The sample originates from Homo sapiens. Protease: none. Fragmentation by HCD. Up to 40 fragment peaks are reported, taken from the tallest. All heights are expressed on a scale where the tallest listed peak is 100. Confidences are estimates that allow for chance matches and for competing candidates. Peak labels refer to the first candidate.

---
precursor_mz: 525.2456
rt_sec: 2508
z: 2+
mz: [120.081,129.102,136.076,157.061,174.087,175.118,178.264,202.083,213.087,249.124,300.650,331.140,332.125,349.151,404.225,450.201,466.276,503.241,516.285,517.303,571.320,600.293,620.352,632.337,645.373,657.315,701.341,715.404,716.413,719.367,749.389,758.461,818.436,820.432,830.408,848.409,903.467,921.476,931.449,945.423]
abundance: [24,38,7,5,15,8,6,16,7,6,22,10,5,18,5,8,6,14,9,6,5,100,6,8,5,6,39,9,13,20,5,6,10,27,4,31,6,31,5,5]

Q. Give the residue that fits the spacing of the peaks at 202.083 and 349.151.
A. Gap 147.068: phenylalanine (F), residue mass 147.068.

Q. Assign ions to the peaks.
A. y(1) = 175.118, y(4) = 503.241, y(5) = 600.293, y(5)++ = 300.650, y(6) = 701.341, y(7) = 848.409, b(2) = 202.083, b(3) = 349.151, b(4) = 450.201, b(3)-H2O = 331.140, b(3)-NH3 = 332.125, a(2) = 174.087, FT internal = 249.124, Imm-F = 120.081

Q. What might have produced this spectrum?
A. NSFTPPCQR
Match confidence: confident

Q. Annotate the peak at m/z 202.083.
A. The identity of the m/z 202.083 peak is b(2): the first 2 residues (NS), charge 1+.